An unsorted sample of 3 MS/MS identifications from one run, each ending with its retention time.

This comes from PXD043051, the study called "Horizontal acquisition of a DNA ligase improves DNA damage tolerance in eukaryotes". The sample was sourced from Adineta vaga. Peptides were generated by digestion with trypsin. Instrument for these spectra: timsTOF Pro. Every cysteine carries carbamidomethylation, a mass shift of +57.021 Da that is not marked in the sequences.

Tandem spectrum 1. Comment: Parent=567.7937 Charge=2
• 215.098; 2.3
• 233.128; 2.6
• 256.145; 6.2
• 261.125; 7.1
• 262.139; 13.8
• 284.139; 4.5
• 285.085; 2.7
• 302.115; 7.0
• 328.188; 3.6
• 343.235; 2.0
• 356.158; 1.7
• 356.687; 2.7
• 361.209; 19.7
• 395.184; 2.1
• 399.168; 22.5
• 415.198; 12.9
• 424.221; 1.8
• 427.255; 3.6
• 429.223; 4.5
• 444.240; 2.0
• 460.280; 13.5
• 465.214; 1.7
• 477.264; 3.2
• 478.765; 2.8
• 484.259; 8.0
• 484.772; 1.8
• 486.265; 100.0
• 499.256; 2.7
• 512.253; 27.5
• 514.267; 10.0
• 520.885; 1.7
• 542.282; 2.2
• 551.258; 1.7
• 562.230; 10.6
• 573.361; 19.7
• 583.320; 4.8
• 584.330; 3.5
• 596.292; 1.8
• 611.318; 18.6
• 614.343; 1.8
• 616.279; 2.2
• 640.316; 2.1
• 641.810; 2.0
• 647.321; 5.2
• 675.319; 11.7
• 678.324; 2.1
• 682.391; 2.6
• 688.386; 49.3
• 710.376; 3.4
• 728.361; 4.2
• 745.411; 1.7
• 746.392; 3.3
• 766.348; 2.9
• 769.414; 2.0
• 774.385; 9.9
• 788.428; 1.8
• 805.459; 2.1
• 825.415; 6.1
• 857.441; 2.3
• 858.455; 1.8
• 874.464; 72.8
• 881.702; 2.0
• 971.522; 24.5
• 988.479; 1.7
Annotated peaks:
| m/z | ion |
|---|---|
| 233.128 | a2 |
| 256.145 | int. PW-CO |
| 261.125 | b2 |
| 262.139 | y2 |
| 284.139 | int. PW |
| 302.115 | int. WD |
| 328.188 | int. DIV |
| 361.209 | y3 |
| 399.168 | int. PWD |
| 415.198 | int. WDI |
| 427.255 | int. DIVV |
| 429.223 | y7-NH3 2+ |
| 460.280 | y4 |
| 477.264 | y8-H2O 2+ |
| 486.265 | y8 2+ |
| 512.253 | int. PWDI |
| 514.267 | int. WDIV |
| 562.230 | b4 |
| 573.361 | y5 |
| 611.318 | int. PWDIV |
| 647.321 | a5 |
| 675.319 | b5 |
| 688.386 | y6 |
| 746.392 | a6 |
| 774.385 | b6 |
| 857.441 | y7-NH3 |
| 874.464 | y7 |
| 971.522 | y8 |
| 988.479 | b8 |
Rank 1: YPWDIVVDK
ID confidence: very high, 99%
RT (min): 74.4

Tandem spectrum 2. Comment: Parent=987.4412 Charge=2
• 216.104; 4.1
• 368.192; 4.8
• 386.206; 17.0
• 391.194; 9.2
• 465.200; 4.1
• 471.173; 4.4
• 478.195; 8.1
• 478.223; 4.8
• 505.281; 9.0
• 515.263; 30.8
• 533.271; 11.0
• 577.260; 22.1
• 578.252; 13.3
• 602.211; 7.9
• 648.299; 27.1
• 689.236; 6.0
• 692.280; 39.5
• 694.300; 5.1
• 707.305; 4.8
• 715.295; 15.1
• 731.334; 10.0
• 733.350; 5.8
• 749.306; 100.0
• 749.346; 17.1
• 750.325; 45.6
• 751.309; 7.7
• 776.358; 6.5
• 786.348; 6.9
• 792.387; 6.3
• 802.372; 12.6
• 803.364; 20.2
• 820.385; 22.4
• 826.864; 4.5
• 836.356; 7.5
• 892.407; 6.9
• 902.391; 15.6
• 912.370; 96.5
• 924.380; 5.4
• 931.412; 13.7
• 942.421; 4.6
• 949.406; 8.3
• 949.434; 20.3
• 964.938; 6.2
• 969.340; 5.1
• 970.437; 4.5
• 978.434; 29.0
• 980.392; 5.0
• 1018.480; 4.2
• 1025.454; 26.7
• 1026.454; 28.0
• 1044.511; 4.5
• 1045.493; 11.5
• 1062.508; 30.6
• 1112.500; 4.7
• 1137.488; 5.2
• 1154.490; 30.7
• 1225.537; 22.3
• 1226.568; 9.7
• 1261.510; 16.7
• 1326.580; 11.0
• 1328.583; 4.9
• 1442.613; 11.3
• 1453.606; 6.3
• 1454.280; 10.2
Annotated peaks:
| m/z | ion |
|---|---|
| 368.192 | b4-H2O |
| 386.206 | b4 |
| 391.194 | y3 |
| 465.200 | int. TFDT |
| 478.195 | int. NTFD |
| 505.281 | a5 |
| 515.263 | b5-H2O |
| 533.271 | b5 |
| 577.260 | y5 |
| 648.299 | b6 |
| 692.280 | y6 |
| 731.334 | b7-H2O |
| 749.306 | y7 |
| 749.346 | b7 |
| 792.387 | a8 |
| 802.372 | b8-H2O |
| 803.364 | b8-NH3 |
| 820.385 | b8 |
| 836.356 | y15-H2O 2+ |
| 902.391 | y16 2+ |
| 912.370 | y8 |
| 931.412 | b9-H2O |
| 949.434 | b9 |
| 978.434 | precursor-H2O 2+ |
| 1025.454 | y9 |
| 1026.454 | y9 iso1 |
| 1044.511 | b10-H2O |
| 1045.493 | b10-NH3 |
| 1062.508 | b10 |
| 1154.490 | y10 |
| 1225.537 | y11 |
| 1326.580 | y12 |
Rank 1: GINTFDTAEIYGN(+0.98)GESER
ID confidence: very high, 98%
RT (min): 57.9

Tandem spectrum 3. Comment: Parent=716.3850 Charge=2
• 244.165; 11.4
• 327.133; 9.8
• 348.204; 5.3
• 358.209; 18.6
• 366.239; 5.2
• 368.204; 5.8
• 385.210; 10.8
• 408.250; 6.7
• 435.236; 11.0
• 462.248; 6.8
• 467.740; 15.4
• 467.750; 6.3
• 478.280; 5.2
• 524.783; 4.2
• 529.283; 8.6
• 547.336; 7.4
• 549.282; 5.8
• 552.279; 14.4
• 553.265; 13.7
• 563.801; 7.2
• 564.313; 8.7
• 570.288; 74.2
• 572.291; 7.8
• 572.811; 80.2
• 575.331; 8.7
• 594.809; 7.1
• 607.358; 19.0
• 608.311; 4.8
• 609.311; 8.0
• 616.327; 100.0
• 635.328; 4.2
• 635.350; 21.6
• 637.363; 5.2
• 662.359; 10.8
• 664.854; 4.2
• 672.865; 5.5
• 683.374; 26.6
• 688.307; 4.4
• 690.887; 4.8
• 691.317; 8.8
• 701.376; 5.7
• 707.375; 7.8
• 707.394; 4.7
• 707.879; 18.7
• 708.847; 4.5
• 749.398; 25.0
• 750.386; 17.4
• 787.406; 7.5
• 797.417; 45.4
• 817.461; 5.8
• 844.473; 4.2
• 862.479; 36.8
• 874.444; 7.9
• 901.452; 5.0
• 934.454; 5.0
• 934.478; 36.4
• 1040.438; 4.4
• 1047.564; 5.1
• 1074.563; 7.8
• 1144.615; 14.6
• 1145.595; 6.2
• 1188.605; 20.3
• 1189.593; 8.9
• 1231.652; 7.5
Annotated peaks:
| m/z | ion |
|---|---|
| 244.165 | y2 |
| 327.133 | int. PN(+0.98)N |
| 348.204 | int. PLH |
| 358.209 | y3 |
| 385.210 | b4 |
| 435.236 | int. SPLH |
| 462.248 | int. PLHN |
| 467.740 | y8 2+ |
| 478.280 | int. LHNI |
| 553.265 | y5-NH3 |
| 570.288 | y5 |
| 572.811 | y10 2+ |
| 575.331 | int. PLHNI |
| 594.809 | b11 2+ |
| 607.358 | a6 |
| 616.327 | y11 2+ |
| 635.350 | b6 |
| 672.865 | y12 2+ |
| 683.374 | y6 |
| 707.375 | precursor-H2O 2+ |
| 707.879 | precursor-NH3 2+ |
| 749.398 | b7 |
| 797.417 | y7 |
| 844.473 | b8-H2O |
| 862.479 | b8 |
| 934.478 | y8 |
| 1047.564 | y9 |
| 1074.563 | b10 |
| 1144.615 | y10 |
| 1188.605 | b11 |
| 1231.652 | y11 |
Rank 1: SISPLHNIPN(+0.98)NPK
ID confidence: high, 95%
RT (min): 32.3